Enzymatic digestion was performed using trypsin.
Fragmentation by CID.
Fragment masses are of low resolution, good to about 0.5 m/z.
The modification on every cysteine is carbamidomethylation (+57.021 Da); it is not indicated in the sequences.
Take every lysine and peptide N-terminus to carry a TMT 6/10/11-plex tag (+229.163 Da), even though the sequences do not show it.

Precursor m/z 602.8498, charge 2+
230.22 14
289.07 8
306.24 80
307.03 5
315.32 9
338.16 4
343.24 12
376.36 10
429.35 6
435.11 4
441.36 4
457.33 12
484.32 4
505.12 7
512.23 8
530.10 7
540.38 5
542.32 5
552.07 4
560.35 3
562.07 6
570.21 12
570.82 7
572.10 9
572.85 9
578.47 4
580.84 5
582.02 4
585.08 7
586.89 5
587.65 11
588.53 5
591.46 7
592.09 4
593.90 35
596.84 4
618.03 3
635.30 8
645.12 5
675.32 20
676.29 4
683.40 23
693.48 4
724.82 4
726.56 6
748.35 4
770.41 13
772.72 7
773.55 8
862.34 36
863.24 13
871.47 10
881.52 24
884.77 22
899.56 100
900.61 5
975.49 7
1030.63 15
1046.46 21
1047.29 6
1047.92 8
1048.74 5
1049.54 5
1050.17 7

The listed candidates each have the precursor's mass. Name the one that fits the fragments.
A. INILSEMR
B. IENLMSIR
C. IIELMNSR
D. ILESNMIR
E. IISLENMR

A fits best. The number of matched b and y ions is 12 for A, 3 for B, 5 for C, 4 for D and 5 for E.

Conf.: 99%
Explained peaks:
ion	m/z
y2-NH3	289.07
y2	306.24
a1	315.32
b1	343.24
a2	429.35
y3	435.11
b2	457.33
y4-NH3	505.12
a3	542.32
b3	570.21
parent-H2O 2+	593.90
y5	635.30
b4	683.40
y6	748.35
b5	770.41
y7	862.34
y7 13C	863.24
b6-H2O	881.52
b6	899.56
b6 13C	900.61
b7	1030.63